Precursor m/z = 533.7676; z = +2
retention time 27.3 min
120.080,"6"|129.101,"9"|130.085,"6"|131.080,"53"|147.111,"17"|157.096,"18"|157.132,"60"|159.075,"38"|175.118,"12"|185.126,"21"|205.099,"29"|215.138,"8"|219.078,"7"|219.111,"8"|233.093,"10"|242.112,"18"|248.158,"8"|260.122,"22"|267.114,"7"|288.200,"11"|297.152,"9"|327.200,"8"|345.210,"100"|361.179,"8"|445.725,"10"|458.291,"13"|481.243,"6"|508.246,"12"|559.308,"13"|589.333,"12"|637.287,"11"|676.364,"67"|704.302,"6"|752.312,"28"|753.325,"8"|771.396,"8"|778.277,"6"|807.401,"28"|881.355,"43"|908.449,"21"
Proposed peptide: SATMSMIPTK, probability 99%
Modified residues: none
Molecular formula: C44H79N11O15S2
Calculated mass: 1065.5199 Da
Share of listed intensity explained: 62%
Bonds covered: 8 of 9
Observed mass: 1065.521 Da
Fragment annotation:
120.080,"6" (?)|129.101,"9" (y1-H2O)|130.085,"6" (y1-NH3)|131.080,"53" (a2)|147.111,"17" (y1)|157.096,"18" (?)|157.132,"60" (?)|159.075,"38" (b2)|175.118,"12" (?)|185.126,"21" (?)|205.099,"29" (internal TM-CO)|215.138,"8" (?)|219.078,"7" (internal MS)|219.111,"8" (?)|233.093,"10" (internal TM)|242.112,"18" (b3-H2O)|248.158,"8" (y2)|260.122,"22" (b3)|267.114,"7" (?)|288.200,"11" (?)|297.152,"9" (?)|327.200,"8" (y3-H2O)|345.210,"100" (y3)|361.179,"8" (?)|445.725,"10" (y8-H2O^2)|458.291,"13" (y4)|481.243,"6" (y9-H2O^2)|508.246,"12" (?)|559.308,"13" (?)|589.333,"12" (y5)|637.287,"11" (?)|676.364,"67" (y6)|704.302,"6" (b7-H2O)|752.312,"28" (?)|753.325,"8" (?)|771.396,"8" (?)|778.277,"6" (?)|807.401,"28" (y7)|881.355,"43" (?)|908.449,"21" (y8)

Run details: The protein sample was treated with trypsin for digestion. Spectra from Orbitrap Exploris 480, fragmentation method HCD.